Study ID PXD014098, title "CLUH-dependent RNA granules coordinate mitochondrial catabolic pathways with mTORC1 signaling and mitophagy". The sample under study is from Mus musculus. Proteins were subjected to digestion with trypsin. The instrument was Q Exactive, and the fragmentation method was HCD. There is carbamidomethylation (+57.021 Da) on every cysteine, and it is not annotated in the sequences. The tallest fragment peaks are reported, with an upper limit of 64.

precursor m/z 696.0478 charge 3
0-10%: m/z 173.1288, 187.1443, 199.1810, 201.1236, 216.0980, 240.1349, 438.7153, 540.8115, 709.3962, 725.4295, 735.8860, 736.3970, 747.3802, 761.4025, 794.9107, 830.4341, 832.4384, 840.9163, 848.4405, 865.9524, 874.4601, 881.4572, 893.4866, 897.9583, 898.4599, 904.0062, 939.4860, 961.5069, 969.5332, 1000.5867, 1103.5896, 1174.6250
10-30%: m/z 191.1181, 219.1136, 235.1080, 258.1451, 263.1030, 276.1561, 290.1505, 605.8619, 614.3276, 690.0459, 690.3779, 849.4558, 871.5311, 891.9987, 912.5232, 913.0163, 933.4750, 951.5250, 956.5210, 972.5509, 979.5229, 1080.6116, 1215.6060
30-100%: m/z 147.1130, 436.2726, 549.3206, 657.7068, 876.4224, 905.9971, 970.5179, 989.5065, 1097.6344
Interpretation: DFASRGIEIPEVRLNLEK - high
Bonds covered: 11 of 17; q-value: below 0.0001; Organism: Mus musculus; Precursor neutral mass: 2085.122 Da; Residues whose order the peaks leave open: A3-I7, V12-R13, L14-N15
Assigned peaks: 876.4224 is b8 | 970.5179 is b17 2+ | 1097.6344 is y9 | 549.3206 is y9 2+ | 436.2726 is y7 2+ | 147.1130 is y1 | 989.5065 is b9 | 905.9971 is b16 2+ | 657.7068 is y17 3+ | 235.1080 is a2 | 849.4558 is b15 2+ | 690.3779 is precursor-NH3 3+ | 191.1181 is int. FA-CO | 1215.6060 is b11 | 605.8619 is y10 2+ | 219.1136 is int. FA | 258.1451 is y2-H2O | 263.1030 is b2 | 276.1561 is y2 | 871.5311 is y7 | 690.0459 is precursor-H2O 3+ | 1080.6116 is y9-NH3 | 912.5232 is y16 2+ | 540.8115 is y9-NH3 2+ | 747.3802 is b7 | 1000.5867 is y8 | 709.3962 is int. PEVRLN | 438.7153 is b8 2+ | 904.0062 is y16-NH3 2+ | 735.8860 is b13 2+ | 961.5069 is b17-H2O 2+